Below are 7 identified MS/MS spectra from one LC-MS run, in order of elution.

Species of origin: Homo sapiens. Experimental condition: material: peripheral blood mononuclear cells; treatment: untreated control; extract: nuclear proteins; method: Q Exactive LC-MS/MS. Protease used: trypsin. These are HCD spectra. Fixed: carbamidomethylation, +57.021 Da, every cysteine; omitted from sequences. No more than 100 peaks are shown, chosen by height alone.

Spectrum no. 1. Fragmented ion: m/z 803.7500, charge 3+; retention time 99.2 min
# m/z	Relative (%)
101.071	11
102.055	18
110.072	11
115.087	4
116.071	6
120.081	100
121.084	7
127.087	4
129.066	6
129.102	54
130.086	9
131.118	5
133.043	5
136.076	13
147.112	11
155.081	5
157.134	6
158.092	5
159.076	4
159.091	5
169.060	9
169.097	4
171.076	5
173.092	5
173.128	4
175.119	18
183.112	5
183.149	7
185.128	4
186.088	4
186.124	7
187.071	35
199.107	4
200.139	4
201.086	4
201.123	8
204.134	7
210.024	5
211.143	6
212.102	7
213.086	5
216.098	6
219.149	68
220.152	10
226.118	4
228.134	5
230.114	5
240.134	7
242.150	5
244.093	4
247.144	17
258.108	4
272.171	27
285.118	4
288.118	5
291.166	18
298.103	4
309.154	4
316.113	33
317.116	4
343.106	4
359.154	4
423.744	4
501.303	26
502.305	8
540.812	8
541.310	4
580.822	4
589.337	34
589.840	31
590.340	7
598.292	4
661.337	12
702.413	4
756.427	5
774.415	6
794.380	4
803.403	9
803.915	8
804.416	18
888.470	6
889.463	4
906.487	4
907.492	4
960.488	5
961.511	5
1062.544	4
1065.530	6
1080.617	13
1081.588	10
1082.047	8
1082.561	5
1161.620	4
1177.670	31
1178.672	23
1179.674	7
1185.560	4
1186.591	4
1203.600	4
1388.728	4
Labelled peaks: imm. Q 101.07; imm. E 102.06; imm. F 120.08; imm. F 13C 121.08; y1-H2O+ 129.10; y1-NH3+ 130.09; imm. C(cam) 133.04; y1+ 147.11; imm. W 159.09; y2-H2O+ 186.12; y2+ 204.13; a2+ 219.15; a2+ 13C 220.15; y5-H2O++ 242.15; b2+ 247.14; y3+ 291.17; internal TQE 359.15; y5+ 501.30; y5+ 13C 502.31; y6+ 661.34; y7+ 774.42; y8+ 960.49; y10-NH3+ 1186.59; y12+ 1388.73
Putative peptide: FVTSNTQELGKDKWLCPLSGK isolated at M+1 (confidence 90%)

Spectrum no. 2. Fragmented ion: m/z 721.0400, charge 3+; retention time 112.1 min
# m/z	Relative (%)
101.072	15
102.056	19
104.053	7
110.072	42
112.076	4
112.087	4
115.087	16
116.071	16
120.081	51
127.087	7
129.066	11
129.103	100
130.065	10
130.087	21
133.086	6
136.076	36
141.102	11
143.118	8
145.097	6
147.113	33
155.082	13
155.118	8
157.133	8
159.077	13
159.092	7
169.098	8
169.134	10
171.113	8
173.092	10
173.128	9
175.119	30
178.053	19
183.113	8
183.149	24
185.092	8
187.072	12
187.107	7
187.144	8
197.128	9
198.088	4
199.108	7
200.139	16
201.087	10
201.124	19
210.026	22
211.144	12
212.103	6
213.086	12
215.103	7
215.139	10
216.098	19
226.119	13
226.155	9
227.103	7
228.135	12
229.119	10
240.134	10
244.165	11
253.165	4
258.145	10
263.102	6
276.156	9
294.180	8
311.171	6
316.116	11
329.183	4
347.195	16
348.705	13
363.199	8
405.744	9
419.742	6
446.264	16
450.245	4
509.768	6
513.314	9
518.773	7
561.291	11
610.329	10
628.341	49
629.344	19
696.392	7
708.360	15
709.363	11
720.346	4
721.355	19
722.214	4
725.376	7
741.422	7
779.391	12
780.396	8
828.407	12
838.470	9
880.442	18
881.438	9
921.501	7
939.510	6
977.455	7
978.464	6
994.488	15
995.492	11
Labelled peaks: imm. E 102.06; imm. R-NH3 112.09; imm. F 120.08; b2-NH3++ 127.09; y1-H2O+ 129.10; y1-NH3+ 130.09; y1+ 147.11; b2-NH3+ 253.17; y2-H2O+ 258.15; y2+ 276.16; y3-H2O+ 329.18; y3+ 347.20; b6++ 363.20; b7++ 419.74; y4+ 446.26; b4+ 513.31; b9-H2O++ 518.77; y5+ 561.29; b5-H2O+ 610.33; b5+ 628.34; b5+ 13C 629.34; y6+ 708.36; y6+ 13C 709.36; y7+ 779.39; y7+ 13C 780.40; b7+ 838.47; y8+ 880.44; y8+ 13C 881.44; b8-H2O+ 921.50; b8+ 939.51; y9-NH3+ 977.46; y9-NH3+ 13C 978.46; y9+ 994.49; y9+ 13C 995.49
Putative peptide: LRKDDPLTN(deam)LNTAFDVAEK (confidence 85%) or LRKDDPLTNLNTAFDVAEK isolated at M+1 (confidence 10%)
The 1 Da shift has two readings: isotope or deamidation.

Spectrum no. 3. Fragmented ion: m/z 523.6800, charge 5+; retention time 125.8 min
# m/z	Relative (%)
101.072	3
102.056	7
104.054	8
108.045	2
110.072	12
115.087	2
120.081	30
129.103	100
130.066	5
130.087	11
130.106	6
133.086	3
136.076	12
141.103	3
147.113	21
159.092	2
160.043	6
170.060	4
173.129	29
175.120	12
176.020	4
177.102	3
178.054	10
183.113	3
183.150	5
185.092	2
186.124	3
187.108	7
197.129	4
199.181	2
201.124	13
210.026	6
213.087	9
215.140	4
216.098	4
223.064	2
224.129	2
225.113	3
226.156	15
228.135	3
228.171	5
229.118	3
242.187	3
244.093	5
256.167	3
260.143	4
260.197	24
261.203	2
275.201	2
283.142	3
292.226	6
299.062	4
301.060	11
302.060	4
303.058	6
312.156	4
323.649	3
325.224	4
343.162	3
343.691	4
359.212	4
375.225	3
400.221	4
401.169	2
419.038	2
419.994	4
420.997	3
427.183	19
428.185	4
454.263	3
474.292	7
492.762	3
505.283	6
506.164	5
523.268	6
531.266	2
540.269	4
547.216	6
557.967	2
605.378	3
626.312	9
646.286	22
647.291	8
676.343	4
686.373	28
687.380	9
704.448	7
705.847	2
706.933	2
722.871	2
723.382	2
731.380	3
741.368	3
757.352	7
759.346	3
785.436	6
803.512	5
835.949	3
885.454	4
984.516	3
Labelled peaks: imm. E 102.06; imm. M 104.05; y1-H2O+ 129.10; y1-NH3+ 130.09; y1-H2O+ 13C 130.11; y1+ 147.11; b2+ 228.17; y2-H2O+ 242.19; y2+ 260.20; y2+ 13C 261.20; internal VPD 312.16; b6++ 323.65; internal PKV 325.22; y6++ 343.69; internal MKV 359.21; y3+ 375.23; b4+ 400.22; internal VEGD 401.17; internal PDVD 427.18; internal PDVD 13C 428.19; y4+ 474.29; b5+ 531.27; internal PDVDI 540.27; internal PKVEGD 626.31; b6+ 646.29; b6+ 13C 647.29; y6+ 686.37; y6+ 13C 687.38; y13++ 722.87; y7+ 785.44
Putative peptide: VKGDMDVSLPKVEGDMKVPDVDIK (confidence 90%)

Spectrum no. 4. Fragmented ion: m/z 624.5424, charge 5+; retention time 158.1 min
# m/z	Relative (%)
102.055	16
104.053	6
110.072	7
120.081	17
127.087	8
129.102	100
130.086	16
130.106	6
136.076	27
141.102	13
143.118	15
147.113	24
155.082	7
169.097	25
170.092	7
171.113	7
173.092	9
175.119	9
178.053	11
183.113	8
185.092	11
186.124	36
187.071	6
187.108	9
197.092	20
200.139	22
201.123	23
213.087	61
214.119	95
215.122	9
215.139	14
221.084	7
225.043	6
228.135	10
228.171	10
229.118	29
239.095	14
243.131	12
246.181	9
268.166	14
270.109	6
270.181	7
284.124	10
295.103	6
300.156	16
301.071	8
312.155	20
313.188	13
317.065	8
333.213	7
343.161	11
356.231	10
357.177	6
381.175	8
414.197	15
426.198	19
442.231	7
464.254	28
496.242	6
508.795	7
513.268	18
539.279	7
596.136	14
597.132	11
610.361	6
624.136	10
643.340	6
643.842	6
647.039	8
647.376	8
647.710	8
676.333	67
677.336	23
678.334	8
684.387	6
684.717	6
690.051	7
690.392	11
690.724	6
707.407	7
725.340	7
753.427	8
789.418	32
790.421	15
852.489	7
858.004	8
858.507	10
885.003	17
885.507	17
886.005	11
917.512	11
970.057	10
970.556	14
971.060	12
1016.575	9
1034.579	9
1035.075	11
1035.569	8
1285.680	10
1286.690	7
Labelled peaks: imm. E 102.06; imm. M 104.05; y1-H2O+ 129.10; y1-NH3+ 130.09; y1-H2O+ 13C 130.11; y1+ 147.11; a2+ 186.12; b2-NH3+ 197.09; b2+ 214.12; b2+ 13C 215.12; internal GLG 228.14; y2-H2O+ 228.17; y2+ 246.18; internal GPD 270.11; internal APD 284.12; internal VEA 300.16; internal PDV 312.16; b3+ 313.19; y3+ 333.21; internal NVE 343.16; internal LGGK 356.23; internal NLE 357.18; internal NVEA 414.20; internal PDVN 426.20; b4+ 442.23; y4+ 464.25; b5-NH3+ 496.24; y9++ 508.80; b5+ 513.27; internal PDVNL 539.28; y12++ 643.34; y12++ 13C 643.84; y19+++ 647.04; y19+++ 13C 647.38; y19+++ 13C2 647.71; y6+ 676.33; y6+ 13C 677.34; y6+ 13C2 678.33; y20+++ 690.05; y20+++ 13C 690.39; y20+++ 13C2 690.72; b7+ 725.34; y7+ 789.42; y7+ 13C 790.42; y17++ 885.00; y17++ 13C 885.51; y17++ 13C2 886.01; y8+ 917.51; y19++ 970.06; y19++ 13C 970.56; y19++ 13C2 971.06; y9+ 1016.58; y20++ 1034.58; y20++ 13C 1035.08; y20++ 13C2 1035.57; y12+ 1285.68; y12+ 13C 1286.69
Putative peptide: VNVEAPDVNLEGLGGKLKGPDVKLPDMSVK (confidence 99%)

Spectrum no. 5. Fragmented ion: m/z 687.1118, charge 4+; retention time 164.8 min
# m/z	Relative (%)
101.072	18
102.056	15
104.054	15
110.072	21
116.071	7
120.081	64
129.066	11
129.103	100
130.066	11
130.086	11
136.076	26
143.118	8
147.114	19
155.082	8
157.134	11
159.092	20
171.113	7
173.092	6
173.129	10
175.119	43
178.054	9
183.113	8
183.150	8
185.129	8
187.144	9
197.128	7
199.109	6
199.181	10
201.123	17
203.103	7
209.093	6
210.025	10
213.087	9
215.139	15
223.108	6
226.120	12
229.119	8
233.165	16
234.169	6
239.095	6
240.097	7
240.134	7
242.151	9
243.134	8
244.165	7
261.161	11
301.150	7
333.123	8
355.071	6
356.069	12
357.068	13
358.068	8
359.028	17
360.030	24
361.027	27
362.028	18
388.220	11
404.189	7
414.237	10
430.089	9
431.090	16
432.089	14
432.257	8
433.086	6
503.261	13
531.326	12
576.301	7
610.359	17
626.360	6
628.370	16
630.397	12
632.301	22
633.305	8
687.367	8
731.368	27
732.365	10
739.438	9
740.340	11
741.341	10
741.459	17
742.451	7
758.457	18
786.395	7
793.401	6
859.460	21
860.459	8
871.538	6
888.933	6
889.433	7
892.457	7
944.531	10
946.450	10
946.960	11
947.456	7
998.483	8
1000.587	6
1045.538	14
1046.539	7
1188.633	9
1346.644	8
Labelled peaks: imm. E 102.06; imm. W 159.09; y1+ 175.12; b4-NH3++ 199.11; b3+ 301.15; y3+ 404.19; b4+ 414.24; y4+ 503.26; b6-H2O+ 610.36; b6+ 628.37; y5+ 632.30; y5+ 13C 633.31; y6+ 731.37; y6+ 13C 732.37; b7+ 741.46; y12-NH3++ 786.40; y7+ 859.46; y7+ 13C 860.46; y14++ 888.93; y14++ 13C 889.43; y15++ 946.45; y15++ 13C 946.96; y15++ 13C2 947.46; y8+ 1045.54; y8+ 13C 1046.54; y10+ 1346.64
Putative peptide: KGDILTLLN(deam)STNKDWWKVEVNDR (confidence 90%) or KGDILTLLNSTN(deam)KDWWKVEVNDR (confidence 5%)
The doubt is over which residue is modified.

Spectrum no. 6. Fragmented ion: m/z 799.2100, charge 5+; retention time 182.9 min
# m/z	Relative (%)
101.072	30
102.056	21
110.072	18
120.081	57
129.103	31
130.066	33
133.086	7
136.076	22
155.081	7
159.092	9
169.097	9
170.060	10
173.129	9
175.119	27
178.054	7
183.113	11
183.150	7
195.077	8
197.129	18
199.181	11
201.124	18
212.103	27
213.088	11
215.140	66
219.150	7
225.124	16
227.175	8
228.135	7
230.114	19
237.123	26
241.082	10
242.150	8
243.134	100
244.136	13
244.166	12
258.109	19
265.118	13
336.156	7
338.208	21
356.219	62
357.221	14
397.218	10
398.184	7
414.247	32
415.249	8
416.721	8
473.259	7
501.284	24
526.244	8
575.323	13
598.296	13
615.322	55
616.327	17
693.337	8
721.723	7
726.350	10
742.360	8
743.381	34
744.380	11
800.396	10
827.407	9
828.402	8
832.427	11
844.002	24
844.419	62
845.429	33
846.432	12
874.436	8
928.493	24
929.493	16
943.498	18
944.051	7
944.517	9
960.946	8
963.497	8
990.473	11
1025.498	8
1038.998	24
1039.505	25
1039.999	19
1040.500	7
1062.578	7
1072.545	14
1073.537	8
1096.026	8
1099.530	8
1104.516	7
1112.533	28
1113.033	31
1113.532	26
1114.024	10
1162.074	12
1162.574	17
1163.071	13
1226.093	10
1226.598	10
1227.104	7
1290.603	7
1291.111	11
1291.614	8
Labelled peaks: imm. Q 101.07; a1+ 102.06; imm. H 110.07; imm. F 120.08; imm. W 159.09; internal PA 169.10; internal VT-CO 173.13; y1+ 175.12; internal VT-H2O 183.11; internal LL-CO 199.18; internal VT 201.12; internal PN 212.10; a2+ 215.14; b2-H2O+ 225.12; internal LL 227.18; internal VQ 228.14; internal TQ 230.11; b2+ 243.13; b2+ 13C 244.14; internal QE 258.11; b3-H2O+ 338.21; b3+ 356.22; b3+ 13C 357.22; y4-NH3+ 397.22; internal PNW 398.18; y4+ 414.25; y4+ 13C 415.25; y5+ 501.28; internal PNWQ 526.24; y6-NH3+ 598.30; y6+ 615.32; y6+ 13C 616.33; y7-NH3+ 726.35; y7+ 743.38; y7+ 13C 744.38; y8-NH3+ 827.41; y9+ 943.50; y10+ 1072.55
Putative peptide: ELLLPNWQGSGSHGLTIAQRDDGVFVQEVTQNSPAAR isolated at M+1 (confidence 90%)

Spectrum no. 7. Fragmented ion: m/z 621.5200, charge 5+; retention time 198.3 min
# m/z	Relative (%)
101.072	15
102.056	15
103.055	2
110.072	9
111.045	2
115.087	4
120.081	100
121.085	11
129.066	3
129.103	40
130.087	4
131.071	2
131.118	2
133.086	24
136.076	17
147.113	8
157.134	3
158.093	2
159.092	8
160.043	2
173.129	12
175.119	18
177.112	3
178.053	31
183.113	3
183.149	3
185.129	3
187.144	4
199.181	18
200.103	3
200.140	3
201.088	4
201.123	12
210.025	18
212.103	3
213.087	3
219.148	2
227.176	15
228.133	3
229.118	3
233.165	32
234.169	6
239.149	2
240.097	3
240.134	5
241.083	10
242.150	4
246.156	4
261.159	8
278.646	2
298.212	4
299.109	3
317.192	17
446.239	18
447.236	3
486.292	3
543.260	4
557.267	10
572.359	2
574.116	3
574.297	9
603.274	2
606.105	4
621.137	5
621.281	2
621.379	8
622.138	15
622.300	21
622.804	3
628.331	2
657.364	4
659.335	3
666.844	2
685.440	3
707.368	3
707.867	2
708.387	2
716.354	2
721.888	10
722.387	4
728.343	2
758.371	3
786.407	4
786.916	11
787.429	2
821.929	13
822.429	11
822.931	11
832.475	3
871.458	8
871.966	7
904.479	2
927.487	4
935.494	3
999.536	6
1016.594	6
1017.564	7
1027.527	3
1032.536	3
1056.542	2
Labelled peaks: imm. Q 101.07; imm. E 102.06; imm. F 120.08; imm. F 13C 121.09; y1-NH3+ 158.09; y1+ 175.12; a2+ 233.17; a2+ 13C 234.17; internal VAA 242.15; y2+ 246.16; b2+ 261.16; y5-H2O++ 278.65; y3+ 317.19; y4+ 446.24; y5-NH3+ 557.27; y5+ 574.30; y13++ 657.36; y7+ 716.35; y14++ 721.89; y14++ 13C 722.39; b13-NH3++ 758.37; y15++ 786.41; y16++ 821.93; y16++ 13C 822.43; y16++ 13C2 822.93; y17++ 871.46; y17++ 13C 871.97; y18++ 935.49; y19++ 999.54; y20-NH3++ 1056.54
Putative peptide: FLQEEAEKMKQVAEEAARLSVAAQEAAR (confidence 99%)